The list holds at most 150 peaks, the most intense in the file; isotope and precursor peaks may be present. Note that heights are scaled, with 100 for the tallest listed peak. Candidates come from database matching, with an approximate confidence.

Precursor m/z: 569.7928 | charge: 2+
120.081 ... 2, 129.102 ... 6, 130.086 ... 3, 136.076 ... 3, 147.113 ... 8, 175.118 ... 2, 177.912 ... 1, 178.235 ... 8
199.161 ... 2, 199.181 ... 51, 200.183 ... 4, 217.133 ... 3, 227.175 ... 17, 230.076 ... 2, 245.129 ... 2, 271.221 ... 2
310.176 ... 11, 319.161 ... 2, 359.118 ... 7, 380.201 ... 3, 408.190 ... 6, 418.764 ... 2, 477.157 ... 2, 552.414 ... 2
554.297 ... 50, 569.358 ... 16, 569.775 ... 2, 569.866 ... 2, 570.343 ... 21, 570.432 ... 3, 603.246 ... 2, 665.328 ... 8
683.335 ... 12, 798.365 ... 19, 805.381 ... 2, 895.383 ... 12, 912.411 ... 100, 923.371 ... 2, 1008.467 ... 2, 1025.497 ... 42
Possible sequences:
* ILNDEPFYK - 99%
Monoisotopic mass: 1137.5706 Da; Intensity explained: 83%; Cleavages seen: 7 of 8; Taxon: Trichoplusia ni; Order taken from the database: P6-F7
Interpreted peaks:
m/z 147.113: y1+
m/z 310.176: y2+
m/z 554.297: y4+
m/z 683.335: y5+
m/z 798.365: y6+
m/z 912.411: y7+
m/z 1025.497: y8+
m/z 227.175: b2+
m/z 129.102: y1-H2O+
m/z 130.086: y1-NH3+
m/z 665.328: y5-H2O+
m/z 895.383: y7-NH3+
m/z 1008.467: y8-NH3+
m/z 199.181: a2+
m/z 217.133: internal-PF-CO
m/z 230.076: internal-ND
m/z 245.129: internal-PF
m/z 359.118: internal-NDE
m/z 408.190: internal-PFY
m/z 120.081: imm(F)
m/z 136.076: imm(Y)
m/z 200.183: a2+ iso1

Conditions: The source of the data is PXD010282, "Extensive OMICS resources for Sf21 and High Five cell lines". Organisms in this study: Spodoptera frugiperda and Trichoplusia ni. Sample details: strain: High Five; material: cells; extract: tryptic peptides, high pH reversed-phase prefractionated; method: MaxQuant Andromeda peak list, HCD FTMS. Peptides were generated by digestion with trypsin. Note that fragments of known charge are reported as if singly charged.